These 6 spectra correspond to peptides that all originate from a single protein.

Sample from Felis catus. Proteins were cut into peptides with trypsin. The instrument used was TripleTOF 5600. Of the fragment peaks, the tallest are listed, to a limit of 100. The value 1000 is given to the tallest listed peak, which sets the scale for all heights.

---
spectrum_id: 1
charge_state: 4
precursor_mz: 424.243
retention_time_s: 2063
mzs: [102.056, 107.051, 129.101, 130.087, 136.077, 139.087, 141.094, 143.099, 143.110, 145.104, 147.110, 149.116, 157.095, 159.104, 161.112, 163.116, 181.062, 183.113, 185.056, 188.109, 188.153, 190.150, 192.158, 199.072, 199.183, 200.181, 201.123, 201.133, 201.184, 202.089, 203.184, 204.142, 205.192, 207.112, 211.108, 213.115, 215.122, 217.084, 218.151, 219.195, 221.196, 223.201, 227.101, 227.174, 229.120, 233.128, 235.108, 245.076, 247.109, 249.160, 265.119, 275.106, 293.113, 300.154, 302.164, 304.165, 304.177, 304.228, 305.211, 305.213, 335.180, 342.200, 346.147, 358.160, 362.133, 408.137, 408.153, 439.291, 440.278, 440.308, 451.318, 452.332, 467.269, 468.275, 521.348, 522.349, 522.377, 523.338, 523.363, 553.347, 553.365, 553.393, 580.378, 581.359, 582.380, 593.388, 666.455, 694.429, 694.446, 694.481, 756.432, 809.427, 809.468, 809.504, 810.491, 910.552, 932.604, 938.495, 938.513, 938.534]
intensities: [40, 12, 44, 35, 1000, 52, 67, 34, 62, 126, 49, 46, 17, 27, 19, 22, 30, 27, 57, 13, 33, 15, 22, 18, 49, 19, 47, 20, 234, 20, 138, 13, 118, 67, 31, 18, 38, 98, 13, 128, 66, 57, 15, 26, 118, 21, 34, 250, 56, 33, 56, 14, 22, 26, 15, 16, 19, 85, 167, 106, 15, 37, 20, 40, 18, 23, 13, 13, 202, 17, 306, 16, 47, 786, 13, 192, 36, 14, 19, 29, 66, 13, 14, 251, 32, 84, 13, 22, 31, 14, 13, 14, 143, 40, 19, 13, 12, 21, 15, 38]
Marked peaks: 451.318: y1 | 522.349: y2 | 593.388: y3 | 468.275: b1 | 581.359: b2 | 694.446: b3 | 809.468: b4 | 938.513: b5 | 440.278: a1 | 553.365: a2 | 666.455: a3 | 207.112: internal YA-CO | 227.174: internal LL | 235.108: internal YA | 245.076: internal DE | 265.119: internal EY-CO | 293.113: internal EY | 342.200: internal LLD | 358.160: internal LDE | 408.137: internal DEY | 102.056: Imm-E | 136.077: Imm-Y | 305.211: intact tag
Match: [iTRAQ8plex]-YLLDEYAAK[iTRAQ8plex] (0.99)

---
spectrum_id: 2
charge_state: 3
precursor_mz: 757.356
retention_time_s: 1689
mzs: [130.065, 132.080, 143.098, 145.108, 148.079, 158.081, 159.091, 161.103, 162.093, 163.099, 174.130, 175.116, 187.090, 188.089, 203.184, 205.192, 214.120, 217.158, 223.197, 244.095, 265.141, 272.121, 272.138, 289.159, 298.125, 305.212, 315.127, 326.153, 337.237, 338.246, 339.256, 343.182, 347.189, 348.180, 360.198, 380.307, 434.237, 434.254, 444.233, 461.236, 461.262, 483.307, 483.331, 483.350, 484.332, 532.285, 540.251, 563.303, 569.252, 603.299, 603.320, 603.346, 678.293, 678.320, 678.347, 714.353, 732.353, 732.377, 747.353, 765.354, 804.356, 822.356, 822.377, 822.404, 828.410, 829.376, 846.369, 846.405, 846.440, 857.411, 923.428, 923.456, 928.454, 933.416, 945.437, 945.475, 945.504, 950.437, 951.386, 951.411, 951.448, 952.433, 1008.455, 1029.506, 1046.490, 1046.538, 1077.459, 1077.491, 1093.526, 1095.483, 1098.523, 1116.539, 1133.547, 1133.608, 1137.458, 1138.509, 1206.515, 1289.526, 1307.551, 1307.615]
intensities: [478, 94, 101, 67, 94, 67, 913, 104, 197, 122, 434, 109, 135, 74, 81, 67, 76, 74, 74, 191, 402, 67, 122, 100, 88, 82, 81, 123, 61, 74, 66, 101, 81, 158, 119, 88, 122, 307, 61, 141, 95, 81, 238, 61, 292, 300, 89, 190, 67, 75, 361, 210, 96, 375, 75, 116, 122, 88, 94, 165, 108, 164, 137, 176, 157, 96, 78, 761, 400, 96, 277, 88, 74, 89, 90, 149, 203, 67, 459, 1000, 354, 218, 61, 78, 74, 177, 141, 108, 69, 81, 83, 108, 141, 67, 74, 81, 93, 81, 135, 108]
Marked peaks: 175.116: y1 | 289.159: y2 | 360.198: y3 | 532.285: y5 | 603.320: y6 | 732.353: y7 | 846.405: y8 | 945.475: y9 | 1046.538: y10 | 1133.547: y11 | 434.254: b1 | 563.303: b2 | 678.320: b3 | 765.354: b4 | 822.377: b5 | 951.411: b6 | 272.138: y2-NH3 | 714.353: y7-H2O | 828.410: y8-H2O | 829.376: y8-NH3 | 928.454: y9-NH3 | 1029.506: y10-NH3 | 1116.539: y11-NH3 | 747.353: b4-H2O | 804.356: b5-H2O | 933.416: b6-H2O | 1206.515: b8-H2O | 1307.551: b9-H2O | 923.428: a6 | 214.120: internal VN | 315.127: internal NEA | 159.091: Imm-W | 305.212: intact tag
Match: [iTRAQ8plex]-EEDSGEWSTVNEAATANR (0.99)

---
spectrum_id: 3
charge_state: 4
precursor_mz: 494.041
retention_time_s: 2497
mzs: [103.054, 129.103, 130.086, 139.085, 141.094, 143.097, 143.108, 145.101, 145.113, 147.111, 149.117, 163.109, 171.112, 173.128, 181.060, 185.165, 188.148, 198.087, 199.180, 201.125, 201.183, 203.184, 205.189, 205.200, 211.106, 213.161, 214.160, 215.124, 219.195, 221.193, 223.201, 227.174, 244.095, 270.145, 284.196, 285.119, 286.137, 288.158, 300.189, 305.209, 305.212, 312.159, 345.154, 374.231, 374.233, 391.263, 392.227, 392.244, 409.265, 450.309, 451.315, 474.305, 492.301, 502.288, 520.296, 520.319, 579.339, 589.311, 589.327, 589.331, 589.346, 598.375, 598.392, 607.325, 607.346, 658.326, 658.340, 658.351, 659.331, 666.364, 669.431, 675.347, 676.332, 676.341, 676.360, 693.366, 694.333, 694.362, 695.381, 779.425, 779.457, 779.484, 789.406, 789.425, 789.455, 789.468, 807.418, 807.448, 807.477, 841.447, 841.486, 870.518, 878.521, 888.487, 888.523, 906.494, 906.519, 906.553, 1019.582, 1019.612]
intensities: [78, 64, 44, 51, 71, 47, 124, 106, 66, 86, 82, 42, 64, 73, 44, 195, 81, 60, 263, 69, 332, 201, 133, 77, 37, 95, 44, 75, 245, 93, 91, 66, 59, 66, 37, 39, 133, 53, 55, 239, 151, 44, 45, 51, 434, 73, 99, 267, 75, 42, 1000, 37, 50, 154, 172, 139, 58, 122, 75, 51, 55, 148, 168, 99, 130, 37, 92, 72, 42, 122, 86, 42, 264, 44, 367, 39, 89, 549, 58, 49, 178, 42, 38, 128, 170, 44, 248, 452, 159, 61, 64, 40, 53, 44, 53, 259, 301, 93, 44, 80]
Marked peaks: 451.315: y1 | 598.392: y2 | 669.431: y3 | 841.486: y5 | 392.244: b1 | 520.296: b2 | 607.325: b3 | 694.362: b4 | 807.448: b5 | 906.519: b6 | 1019.612: b7 | 502.288: b2-H2O | 589.327: b3-H2O | 676.360: b4-H2O | 789.455: b5-H2O | 888.523: b6-H2O | 492.301: a2 | 579.339: a3 | 779.457: a5 | 878.521: a6 | 284.196: internal LIG | 286.137: internal IGD | 300.189: internal SLV | 305.212: intact tag
Match: [iTRAQ8plex]-SQSSLVLIGDAFK[iTRAQ8plex] (0.99)

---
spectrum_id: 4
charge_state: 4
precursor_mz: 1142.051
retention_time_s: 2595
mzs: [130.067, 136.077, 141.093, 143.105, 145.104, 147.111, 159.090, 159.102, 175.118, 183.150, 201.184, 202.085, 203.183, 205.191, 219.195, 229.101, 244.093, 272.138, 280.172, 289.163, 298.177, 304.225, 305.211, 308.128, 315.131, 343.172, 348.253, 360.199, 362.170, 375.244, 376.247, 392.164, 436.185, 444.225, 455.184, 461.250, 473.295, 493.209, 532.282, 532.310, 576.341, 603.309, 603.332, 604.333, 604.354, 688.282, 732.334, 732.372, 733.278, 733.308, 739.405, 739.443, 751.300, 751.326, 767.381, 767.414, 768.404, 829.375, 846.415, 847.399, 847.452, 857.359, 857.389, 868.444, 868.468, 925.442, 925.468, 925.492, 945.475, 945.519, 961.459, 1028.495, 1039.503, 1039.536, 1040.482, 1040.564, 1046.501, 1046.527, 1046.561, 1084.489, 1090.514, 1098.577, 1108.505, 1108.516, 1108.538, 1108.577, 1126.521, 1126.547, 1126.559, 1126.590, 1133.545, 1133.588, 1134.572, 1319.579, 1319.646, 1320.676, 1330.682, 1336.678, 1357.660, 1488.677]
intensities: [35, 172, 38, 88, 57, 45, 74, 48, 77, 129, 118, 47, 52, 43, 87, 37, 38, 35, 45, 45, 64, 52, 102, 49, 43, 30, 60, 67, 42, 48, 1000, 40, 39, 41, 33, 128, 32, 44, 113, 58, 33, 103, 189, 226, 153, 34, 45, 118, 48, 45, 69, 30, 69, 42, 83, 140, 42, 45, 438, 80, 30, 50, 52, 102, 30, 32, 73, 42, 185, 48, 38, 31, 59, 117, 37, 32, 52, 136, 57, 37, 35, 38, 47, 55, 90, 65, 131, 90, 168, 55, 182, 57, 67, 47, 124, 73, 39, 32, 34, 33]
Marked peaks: 175.118: y1 | 289.163: y2 | 360.199: y3 | 461.250: y4 | 532.282: y5 | 603.332: y6 | 732.372: y7 | 846.415: y8 | 945.475: y9 | 1046.527: y10 | 1133.545: y11 | 1319.646: y12 | 376.247: b1 | 473.295: b2 | 604.333: b3 | 767.414: b4 | 868.444: b5 | 925.468: b6 | 1039.503: b7 | 1126.547: b8 | 1336.678: b10 | 272.138: y2-NH3 | 343.172: y3-NH3 | 444.225: y4-NH3 | 829.375: y8-NH3 | 1028.495: y10-H2O | 1488.677: y14-NH3 | 1108.538: b8-H2O | 348.253: a1 | 576.341: a3 | 739.405: a4 | 229.101: internal PM | 244.093: internal NE | 298.177: internal SPI | 315.131: internal NEA | 362.170: internal FVD | 392.164: internal PMY | 493.209: internal PMYT | 136.077: Imm-Y | 159.090: Imm-W | 305.211: intact tag
Match: [iTRAQ8plex]-APMYTGNSPISGYFVDYK[iTRAQ8plex]EEDSGEWSTVNEAATANR (0.99)

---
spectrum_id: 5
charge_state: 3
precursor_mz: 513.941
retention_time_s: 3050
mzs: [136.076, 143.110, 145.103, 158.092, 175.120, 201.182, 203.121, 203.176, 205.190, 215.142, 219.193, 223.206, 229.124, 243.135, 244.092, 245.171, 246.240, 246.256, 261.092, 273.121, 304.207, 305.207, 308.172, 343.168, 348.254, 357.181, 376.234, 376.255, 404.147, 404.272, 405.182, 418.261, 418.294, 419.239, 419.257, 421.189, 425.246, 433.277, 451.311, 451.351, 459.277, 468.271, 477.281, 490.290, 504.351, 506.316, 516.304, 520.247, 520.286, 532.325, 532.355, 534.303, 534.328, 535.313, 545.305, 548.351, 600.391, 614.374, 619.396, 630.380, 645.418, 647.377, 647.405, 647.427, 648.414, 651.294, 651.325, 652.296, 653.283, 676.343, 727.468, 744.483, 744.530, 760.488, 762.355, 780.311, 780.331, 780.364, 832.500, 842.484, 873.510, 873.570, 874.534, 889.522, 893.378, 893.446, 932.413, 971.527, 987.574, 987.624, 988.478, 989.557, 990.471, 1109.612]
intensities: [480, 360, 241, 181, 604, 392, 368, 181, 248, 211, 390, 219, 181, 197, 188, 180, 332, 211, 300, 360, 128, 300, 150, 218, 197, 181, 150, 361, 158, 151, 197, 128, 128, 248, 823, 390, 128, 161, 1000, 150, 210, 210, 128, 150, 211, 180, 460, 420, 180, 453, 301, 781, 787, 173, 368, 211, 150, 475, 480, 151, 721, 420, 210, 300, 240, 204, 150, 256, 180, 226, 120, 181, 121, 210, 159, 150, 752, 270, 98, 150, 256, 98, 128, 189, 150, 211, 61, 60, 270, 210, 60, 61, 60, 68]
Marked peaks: 175.120: y1 | 421.189: y3 | 520.247: y4 | 651.294: y5 | 780.331: y6 | 376.255: b1 | 534.328: b3 | 647.405: b4 | 760.488: b5 | 889.522: b6 | 158.092: y1-NH3 | 273.121: y2-NH3 | 988.478: y8-H2O | 516.304: b3-H2O | 348.254: a1 | 506.316: a3
Match: [iTRAQ8plex]-ATGIIEMVMDR (0.99)

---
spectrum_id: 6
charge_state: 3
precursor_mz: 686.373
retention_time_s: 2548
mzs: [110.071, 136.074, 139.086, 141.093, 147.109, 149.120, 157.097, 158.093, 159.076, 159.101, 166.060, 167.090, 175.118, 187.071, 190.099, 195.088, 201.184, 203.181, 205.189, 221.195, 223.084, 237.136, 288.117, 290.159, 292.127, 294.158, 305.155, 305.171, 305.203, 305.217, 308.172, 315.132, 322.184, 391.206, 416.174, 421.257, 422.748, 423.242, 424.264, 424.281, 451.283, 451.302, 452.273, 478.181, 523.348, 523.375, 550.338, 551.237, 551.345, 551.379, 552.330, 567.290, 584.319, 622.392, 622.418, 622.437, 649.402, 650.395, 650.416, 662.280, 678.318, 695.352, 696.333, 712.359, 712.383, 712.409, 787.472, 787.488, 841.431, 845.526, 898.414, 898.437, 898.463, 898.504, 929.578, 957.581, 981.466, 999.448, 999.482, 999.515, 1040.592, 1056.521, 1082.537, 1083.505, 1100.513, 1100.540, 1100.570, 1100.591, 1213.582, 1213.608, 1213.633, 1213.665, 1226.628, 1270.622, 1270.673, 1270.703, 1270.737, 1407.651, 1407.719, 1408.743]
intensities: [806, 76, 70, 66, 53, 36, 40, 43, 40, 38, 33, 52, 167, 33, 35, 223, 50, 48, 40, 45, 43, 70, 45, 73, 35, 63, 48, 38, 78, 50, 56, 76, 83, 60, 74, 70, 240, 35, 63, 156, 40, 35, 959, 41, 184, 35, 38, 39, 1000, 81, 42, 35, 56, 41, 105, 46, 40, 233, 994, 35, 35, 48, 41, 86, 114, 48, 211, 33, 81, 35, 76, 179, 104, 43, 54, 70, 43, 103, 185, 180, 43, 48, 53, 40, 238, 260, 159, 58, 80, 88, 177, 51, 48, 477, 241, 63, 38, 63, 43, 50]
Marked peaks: 175.118: y1 | 322.184: y2 | 421.257: y3 | 584.319: y4 | 712.383: y5 | 841.431: y6 | 898.437: y7 | 999.482: y8 | 1100.540: y9 | 1213.633: y10 | 1270.622: y11 | 1407.719: y12 | 452.273: b1 | 551.345: b2 | 650.416: b3 | 787.472: b4 | 422.748: b5²⁺ | 957.581: b6 | 158.093: y1-NH3 | 305.155: y2-NH3 | 567.290: y4-NH3 | 695.352: y5-NH3 | 981.466: y8-H2O | 1082.537: y9-H2O | 1083.505: y9-NH3 | 424.281: a1 | 523.348: a2 | 622.418: a3 | 929.578: a6 | 159.076: internal TG | 167.090: internal HG-CO | 187.071: internal GE | 195.088: internal HG | 288.117: internal TGE | 292.127: internal QY | 308.172: internal HGL | 416.174: internal TGEQ | 110.071: Imm-H | 136.074: Imm-Y
Match: [iTRAQ8plex]-FVVHGLTTGEQYVFR (0.99)

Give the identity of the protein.
Myomesin 2 (MYOM2, A0ABI7VVK2).